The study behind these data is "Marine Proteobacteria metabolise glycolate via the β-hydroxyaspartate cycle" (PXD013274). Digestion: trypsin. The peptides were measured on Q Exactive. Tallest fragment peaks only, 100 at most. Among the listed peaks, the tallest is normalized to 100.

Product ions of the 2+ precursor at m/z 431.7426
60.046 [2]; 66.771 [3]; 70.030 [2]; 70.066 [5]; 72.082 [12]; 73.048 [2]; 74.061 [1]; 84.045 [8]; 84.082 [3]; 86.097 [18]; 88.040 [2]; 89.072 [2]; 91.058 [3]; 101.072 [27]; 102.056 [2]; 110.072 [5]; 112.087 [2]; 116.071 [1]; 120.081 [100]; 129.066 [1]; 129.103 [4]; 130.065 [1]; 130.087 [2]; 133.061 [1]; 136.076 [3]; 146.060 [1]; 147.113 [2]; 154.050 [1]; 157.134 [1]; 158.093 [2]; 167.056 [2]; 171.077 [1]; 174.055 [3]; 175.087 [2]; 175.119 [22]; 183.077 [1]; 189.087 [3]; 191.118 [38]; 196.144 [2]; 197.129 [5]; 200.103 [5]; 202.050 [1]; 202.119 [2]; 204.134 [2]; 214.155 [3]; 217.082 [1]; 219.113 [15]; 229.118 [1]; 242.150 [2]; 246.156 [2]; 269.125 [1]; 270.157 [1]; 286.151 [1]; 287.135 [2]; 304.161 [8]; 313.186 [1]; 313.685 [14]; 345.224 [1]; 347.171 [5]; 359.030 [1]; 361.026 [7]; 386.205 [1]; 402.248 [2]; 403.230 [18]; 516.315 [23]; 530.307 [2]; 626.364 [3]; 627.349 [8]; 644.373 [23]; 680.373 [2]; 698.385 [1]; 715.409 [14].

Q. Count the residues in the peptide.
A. It contains 7 residues.

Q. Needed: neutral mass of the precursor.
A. M = (m/z − 1.00728) × 2 = 861.471 Da.

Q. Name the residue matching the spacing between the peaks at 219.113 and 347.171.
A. gap=128.058; residue=glutamine (Q); residue mass=128.059

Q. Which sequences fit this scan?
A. FAQIVER (99%)

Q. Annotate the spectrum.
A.
ion	m/z
immonium V	72.082
immonium E-H2O	84.045
immonium L/I	86.097
immonium Q	101.072
immonium E	102.056
immonium R-NH3	112.087
immonium F	120.081
y1-NH3	158.093
y1	175.119
a2	191.118
internal AQ	200.103
internal QI-CO	214.155
b2	219.113
internal VE	229.118
internal QI	242.150
y2-H2O	286.151
y2-NH3	287.135
y2	304.161
internal AQI	313.186
y5-H2O^2+	313.685
b3	347.171
y3-NH3	386.205
y3	403.230
y4	516.315
y5-H2O	626.364
y5-NH3	627.349
y5	644.373
y6-NH3	698.385
y6	715.409

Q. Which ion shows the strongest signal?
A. The ion at m/z 120.081 is immonium F, corresponding to the immonium ion of phenylalanine.

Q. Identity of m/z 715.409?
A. m/z 715.409 is labelled y6, which refers to the last 6 residues (AQIVER), charge 1+.

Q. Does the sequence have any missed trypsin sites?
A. None.